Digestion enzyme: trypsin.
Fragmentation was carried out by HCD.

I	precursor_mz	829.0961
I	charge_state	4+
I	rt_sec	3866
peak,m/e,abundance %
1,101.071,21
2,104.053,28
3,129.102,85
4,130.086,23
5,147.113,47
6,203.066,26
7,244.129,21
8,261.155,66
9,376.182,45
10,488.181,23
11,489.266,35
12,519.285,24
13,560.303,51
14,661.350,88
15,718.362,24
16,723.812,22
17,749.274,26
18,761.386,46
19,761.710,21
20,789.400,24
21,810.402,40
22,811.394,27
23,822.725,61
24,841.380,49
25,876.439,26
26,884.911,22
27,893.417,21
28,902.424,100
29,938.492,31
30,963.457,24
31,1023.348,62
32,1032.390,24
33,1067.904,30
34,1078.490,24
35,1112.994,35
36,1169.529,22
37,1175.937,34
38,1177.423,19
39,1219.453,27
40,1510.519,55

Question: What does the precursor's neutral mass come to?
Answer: 3312.355 Da; that is (m/z − 1.00728) times 4.

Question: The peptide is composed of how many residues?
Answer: Peptide length = 33 residues.

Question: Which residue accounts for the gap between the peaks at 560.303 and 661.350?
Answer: Gap of 101.047 observed, consistent with residue mass 101.048 for threonine (T).

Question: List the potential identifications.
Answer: KDDGDSMC[Carbamidomethyl]GGPGMSDPRAGGDATDSSQTALDNK (0.99)

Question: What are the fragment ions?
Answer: 147.113: y1 +K; 261.155: y2 +N; 376.182: y3 +D; 489.266: y4 +L; 560.303: y5 +A; 661.350: y6 +T; 789.400: y7 +Q; 876.439: y8 +S; 1078.490: y10 +DS; 902.424: y18^2+; 244.129: b2 +KD; 749.274: b7; 1023.348: b10 +C[Carbamidomethyl]GG; 1177.423: b12 +PG; 1510.519: b15 +MSD; 1032.390: b21^2+; 1067.904: b22^2+ +A; 1175.937: b24^2+ +TD; 1219.453: b25^2+ +S; 129.102: y1-18; 130.086: y1-17; 893.417: y18-18^2+; 203.066: internal DS; 488.181: internal PGMSD; 101.071: Imm-Q; 104.053: Imm-M

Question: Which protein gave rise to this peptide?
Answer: CLIP-associating protein 2 (CLASP2, O75122), residues 969 to 1001.